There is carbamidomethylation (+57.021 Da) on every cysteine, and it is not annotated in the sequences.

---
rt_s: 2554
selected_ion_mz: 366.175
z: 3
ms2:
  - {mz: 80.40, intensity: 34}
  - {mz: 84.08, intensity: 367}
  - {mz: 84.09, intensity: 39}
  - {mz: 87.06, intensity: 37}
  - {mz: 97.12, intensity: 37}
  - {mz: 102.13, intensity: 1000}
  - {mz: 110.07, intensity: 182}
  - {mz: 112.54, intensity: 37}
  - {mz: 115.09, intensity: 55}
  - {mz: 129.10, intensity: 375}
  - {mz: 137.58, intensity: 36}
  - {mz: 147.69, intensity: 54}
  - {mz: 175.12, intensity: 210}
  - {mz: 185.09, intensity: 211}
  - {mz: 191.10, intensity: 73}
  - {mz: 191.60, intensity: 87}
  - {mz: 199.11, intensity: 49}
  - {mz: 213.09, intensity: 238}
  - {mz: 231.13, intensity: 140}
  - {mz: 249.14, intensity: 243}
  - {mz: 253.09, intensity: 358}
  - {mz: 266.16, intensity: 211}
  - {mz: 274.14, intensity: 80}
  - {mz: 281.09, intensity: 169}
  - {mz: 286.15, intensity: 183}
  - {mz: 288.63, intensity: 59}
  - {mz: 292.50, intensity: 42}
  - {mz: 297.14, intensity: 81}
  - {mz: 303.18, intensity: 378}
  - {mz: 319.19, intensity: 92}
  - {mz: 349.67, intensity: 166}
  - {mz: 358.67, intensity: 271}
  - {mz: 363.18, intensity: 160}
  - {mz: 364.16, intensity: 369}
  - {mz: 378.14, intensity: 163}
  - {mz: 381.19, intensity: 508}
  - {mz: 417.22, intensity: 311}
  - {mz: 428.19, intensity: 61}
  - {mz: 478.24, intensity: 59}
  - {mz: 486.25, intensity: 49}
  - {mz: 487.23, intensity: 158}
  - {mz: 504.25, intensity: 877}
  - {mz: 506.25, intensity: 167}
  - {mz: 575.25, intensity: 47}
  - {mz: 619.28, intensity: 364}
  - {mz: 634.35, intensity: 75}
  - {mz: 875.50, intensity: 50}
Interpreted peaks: 84.08: Imm-K-17, 87.06: Imm-N, 110.07: Imm-H, 175.12: y1, 185.09: int DP-28, 191.10: b3(2+), 213.09: int DP, 249.14: b2-17, 253.09: int HD, 266.16: b2, 286.15: y2-17, 288.63: b5-17(2+), 297.14: b5(2+), 303.18: y2, 349.67: y6-18(2+), 358.67: y6(2+), 363.18: b3-18, 364.16: b3-17, 381.19: b3, 417.22: y3, 478.24: b4, 487.23: y4-17, 504.25: y4, 575.25: b5-18, 619.28: y5
Suggested sequence: KHDPDSNQR
Chance of being right: 0.99
PTMs: none | Chemical formula: C43H69N17O17 | Calculated mass: 1095.5057 Da | Intensity explained: 68% | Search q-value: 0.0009 | Order not shown by the fragments: K1-H2

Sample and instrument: Sample details: organism: Helicobacter pylori. The peptides come from proteins digested with trypsin.